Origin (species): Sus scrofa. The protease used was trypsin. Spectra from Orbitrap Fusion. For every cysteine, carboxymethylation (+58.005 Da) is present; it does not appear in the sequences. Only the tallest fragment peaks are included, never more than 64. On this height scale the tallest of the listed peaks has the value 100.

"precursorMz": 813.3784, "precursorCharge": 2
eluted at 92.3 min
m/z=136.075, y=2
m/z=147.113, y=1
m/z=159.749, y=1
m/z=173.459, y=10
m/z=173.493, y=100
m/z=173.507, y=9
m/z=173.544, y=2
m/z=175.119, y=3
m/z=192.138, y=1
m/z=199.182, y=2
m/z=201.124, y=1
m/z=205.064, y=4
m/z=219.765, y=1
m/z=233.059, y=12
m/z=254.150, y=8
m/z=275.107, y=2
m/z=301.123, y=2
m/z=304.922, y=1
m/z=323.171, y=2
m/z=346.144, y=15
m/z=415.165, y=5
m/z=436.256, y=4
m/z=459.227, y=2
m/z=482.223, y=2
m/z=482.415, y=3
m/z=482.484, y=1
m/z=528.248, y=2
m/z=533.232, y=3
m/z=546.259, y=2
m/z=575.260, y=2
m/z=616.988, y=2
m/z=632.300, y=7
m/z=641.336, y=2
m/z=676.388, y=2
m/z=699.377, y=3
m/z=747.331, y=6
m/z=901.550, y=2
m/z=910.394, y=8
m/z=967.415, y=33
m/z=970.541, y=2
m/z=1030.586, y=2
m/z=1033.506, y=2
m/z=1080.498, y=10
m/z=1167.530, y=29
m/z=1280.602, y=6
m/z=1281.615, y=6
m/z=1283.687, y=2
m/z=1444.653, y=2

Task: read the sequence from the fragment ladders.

The precursor's neutral mass is 1624.742 Da, given m/z 813.3784 and charge 2+.

y series from the C-terminal end, starting value H2O + H+ (19.018):
y1 175.119: +156.101 = R
y? 533.232: +358.113 = an unresolved gap
y? 632.300: +99.068 = V
y? 747.331: +115.031 = D
y? 910.394: +163.063 = Y
y? 967.415: +57.021 = G
y? 1080.498: +113.083 = L/I
y? 1167.530: +87.032 = S
y? 1280.602: +113.072 = L/I
Gap between the last y ion and the whole peptide (MH+): 345.15 = an unresolved gap

b series, read from the N-terminus, starting from a proton (1.007):
b2 233.059: +232.052 = a gap that fits A + C(+58.01) (order open)
b3 346.144: +113.085 = L/I
b4 459.227: +113.083 = L/I
b5 546.259: +87.032 = S

What the steps support is [gap 232.052]LLSLGYDV[gap 358.113]R; they leave the rest open. Any L could be I.

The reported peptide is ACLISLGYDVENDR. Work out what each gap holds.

AC[Carboxymethyl] accounts for the 232.052 gap (calc. 232.052).
END accounts for the 358.113 gap (calc. 358.112).
Its calculated mass is 1624.740 Da, and the precursor gives 1624.742.

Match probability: 99%
Peak labels: imm(Y) = 136.075, y1 = 175.119, IS internal = 201.124, a2 = 205.064, b2 = 233.059, CL internal = 275.107, b3 = 346.144, b4 = 459.227, b5-H2O = 528.248, y4 = 533.232, b5 = 546.259, y10-H2O 2+ = 575.260, y5 = 632.300, b6-H2O = 641.336, y6 = 747.331, y7 = 910.394, y8 = 967.415, y9 = 1080.498, y10 = 1167.530, y11 = 1280.602, y11 M+1 = 1281.615